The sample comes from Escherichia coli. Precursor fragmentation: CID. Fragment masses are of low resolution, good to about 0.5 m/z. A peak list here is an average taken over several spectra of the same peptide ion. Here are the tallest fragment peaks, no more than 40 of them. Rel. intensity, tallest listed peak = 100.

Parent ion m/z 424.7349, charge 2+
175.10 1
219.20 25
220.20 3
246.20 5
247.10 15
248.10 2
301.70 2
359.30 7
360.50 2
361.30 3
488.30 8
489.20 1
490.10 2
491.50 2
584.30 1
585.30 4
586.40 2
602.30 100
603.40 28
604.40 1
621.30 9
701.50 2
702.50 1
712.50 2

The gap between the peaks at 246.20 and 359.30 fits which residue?
Here the gap is 113.10, a match for leucine or isoleucine (L/I) with its residue mass of 113.08.

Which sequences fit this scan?
FVNELAR
Match confidence: 99%

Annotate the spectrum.
219.20 [a2], 246.20 [y2], 247.10 [b2], 359.30 [y3], 361.30 [b3], 488.30 [y4], 489.20 [y4 isotope], 490.10 [b4], 602.30 [y5]

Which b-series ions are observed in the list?
b2, b3 and b4.

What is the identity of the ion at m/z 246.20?
The annotation at m/z 246.20 is y2, which stands for the last 2 residues (AR), charge 1+.

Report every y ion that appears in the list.
y2, y3, y4 and y5.

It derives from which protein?
Soluble lytic murein transglycosylase (slt, P0AGC3), residues 105 to 111.